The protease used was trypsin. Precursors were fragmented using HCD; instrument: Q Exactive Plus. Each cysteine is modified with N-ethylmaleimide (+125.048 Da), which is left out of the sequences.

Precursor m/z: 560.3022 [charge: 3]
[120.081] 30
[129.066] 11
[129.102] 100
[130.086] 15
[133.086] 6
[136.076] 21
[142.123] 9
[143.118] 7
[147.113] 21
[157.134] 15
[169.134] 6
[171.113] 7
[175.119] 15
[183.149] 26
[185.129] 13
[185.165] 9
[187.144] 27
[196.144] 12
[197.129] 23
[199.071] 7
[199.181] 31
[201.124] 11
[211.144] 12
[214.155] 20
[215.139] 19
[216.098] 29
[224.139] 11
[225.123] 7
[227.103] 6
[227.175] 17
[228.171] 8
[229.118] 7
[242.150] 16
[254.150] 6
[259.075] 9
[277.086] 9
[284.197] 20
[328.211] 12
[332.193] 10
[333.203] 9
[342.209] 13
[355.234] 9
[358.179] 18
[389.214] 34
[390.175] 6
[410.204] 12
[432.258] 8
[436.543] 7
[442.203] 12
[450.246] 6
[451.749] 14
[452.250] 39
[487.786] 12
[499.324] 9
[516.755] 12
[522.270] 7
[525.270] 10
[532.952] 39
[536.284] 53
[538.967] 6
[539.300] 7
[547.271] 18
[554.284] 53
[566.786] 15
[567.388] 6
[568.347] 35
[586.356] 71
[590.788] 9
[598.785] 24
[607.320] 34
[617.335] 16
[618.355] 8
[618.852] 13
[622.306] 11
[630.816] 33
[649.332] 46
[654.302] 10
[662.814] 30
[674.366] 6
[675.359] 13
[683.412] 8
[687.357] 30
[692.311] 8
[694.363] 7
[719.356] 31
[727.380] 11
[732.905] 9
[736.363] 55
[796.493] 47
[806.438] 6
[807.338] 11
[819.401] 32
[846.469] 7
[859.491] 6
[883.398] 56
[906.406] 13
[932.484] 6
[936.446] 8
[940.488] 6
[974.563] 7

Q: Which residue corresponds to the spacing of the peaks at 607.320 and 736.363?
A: The gap equals 129.043 and corresponds to glutamate (E), which has a residue mass of 129.043.

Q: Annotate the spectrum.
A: {"147.113": "y1", "332.193": "y3", "389.214": "y4", "536.284": "y5", "607.320": "y6", "736.363": "y7", "883.398": "y8", "442.203": "y8(2+)", "547.271": "y10(2+)", "590.788": "y11(2+)", "228.171": "b2", "499.324": "b5", "586.356": "b6", "683.412": "b7", "342.209": "b7(2+)", "796.493": "b8", "129.102": "y1-H2O", "130.086": "y1-NH3", "201.124": "y2-NH3", "819.401": "y8-CH4SO", "410.204": "y8-CH4SO(2+)", "932.484": "y9-CH4SO", "211.144": "b2-NH3", "568.347": "b6-H2O", "333.203": "b7-H2O(2+)", "538.967": "precursor-CH4SO(3+)", "284.197": "internal VLA", "358.179": "internal PIM[Oxidation]", "390.175": "internal AFGN", "120.081": "imm F", "539.300": "precursor-CH4SO(3+) isotope"}

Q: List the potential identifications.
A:
#1 KVLASSPIM[Oxidation]EAFGNAK (strong, 90%)